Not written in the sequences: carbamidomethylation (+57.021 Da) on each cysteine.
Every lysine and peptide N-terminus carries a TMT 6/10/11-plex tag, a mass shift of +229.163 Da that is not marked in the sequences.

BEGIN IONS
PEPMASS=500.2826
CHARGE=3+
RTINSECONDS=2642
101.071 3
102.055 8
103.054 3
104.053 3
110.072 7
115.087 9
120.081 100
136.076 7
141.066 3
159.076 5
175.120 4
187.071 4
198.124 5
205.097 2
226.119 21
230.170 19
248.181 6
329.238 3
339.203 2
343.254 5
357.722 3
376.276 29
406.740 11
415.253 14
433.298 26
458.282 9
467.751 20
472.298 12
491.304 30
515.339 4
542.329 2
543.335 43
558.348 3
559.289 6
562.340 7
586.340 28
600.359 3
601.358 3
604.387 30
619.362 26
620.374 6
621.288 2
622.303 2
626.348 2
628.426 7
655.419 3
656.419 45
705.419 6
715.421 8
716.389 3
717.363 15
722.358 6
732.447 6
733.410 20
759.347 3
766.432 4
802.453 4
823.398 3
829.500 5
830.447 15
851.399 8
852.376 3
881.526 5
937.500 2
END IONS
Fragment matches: 376.276 [y1+ +K] | 433.298 [y2+ +G] | 562.340 [y3+ +E] | 619.362 [y4+ +G] | 766.432 [y5+ +F] | 329.238 [b1+ +V] | 458.282 [b2+ +E] | 586.340 [b3+ +Q] | 733.410 [b4+ +F] | 937.500 [b6+ +FG] | 716.389 [b4-NH3+] | 558.348 [a3+] | 705.419 [a4+] | 101.071 [imm. Q] | 102.055 [imm. E] | 120.081 [imm. F] | 230.170 [intact tag]
Putative peptide: VEQFFGEGK
Est. probability: 99%
Share of listed intensity explained: 41% | Measured neutral mass: 1497.826 Da

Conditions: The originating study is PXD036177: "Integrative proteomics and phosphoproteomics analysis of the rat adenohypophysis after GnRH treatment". The sample was taken from Rattus norvegicus. Sample details: material: adenohypophysis; multiplexed conditions: negative control and GnRH (gonadorelin) treated. Digestion protease: trypsin. Fragmentation was carried out by HCD, with Q Exactive HF as the instrument.